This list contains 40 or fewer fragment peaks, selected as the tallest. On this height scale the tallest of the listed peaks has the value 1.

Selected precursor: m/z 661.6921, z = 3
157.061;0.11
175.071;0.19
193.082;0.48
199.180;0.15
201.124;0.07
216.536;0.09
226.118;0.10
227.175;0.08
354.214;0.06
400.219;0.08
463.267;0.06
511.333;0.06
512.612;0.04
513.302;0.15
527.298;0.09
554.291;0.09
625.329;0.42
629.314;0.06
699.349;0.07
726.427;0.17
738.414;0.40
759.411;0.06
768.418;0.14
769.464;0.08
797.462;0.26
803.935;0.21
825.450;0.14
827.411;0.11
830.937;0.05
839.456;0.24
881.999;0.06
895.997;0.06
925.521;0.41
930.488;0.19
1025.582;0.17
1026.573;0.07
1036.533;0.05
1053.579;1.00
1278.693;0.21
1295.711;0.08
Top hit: ILQRSQAQQPQKEAALSS, probability 0.99
PTMs: none
Molecular formula: C83H143N27O29
Monoisotopic mass: 1982.0545 Da
Error: -0.0 ppm
Bond coverage: 11 of 17
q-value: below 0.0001
Taxon: Mus musculus
Stretches of unproven order: Q3-R4, S5-Q6, P10-Q11, K12-E13
Ions assigned:
- y2, 193.08
- y9, 930.49
- b2, 227.18
- b4, 511.33
- b6, 726.43
- b7, 797.46
- b8, 925.52
- b8^2, 463.27
- b9, 1053.58
- b9^2, 527.30
- b11, 1278.69
- b13^2, 768.42
- b14^2, 803.94
- b15^2, 839.46
- b16^2, 896.00
- y2-18, 175.07
- b13-18^2, 759.41
- b15-17^2, 830.94
- a2, 199.18
- a7, 769.46
- a9, 1025.58
- int LS, 201.12
- int QP, 226.12
- int PQK, 354.21
- int KEAA, 400.22
- int PQKEA, 554.29
- int PQKEAA, 625.33

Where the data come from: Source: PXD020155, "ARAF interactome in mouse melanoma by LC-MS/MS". This sample is of Mus musculus origin. Sample details: strain: NRAS-mutated mouse melanoma cells; material: cultured melanoma cells; medium: HAM F-12 with 10% fetal bovine serum; extract: anti-ARAF immunoprecipitation, on-bead tryptic digest. Peptides were generated by digestion with trypsin. The instrument in this experiment was Q Exactive HF-X; ions were fragmented by HCD.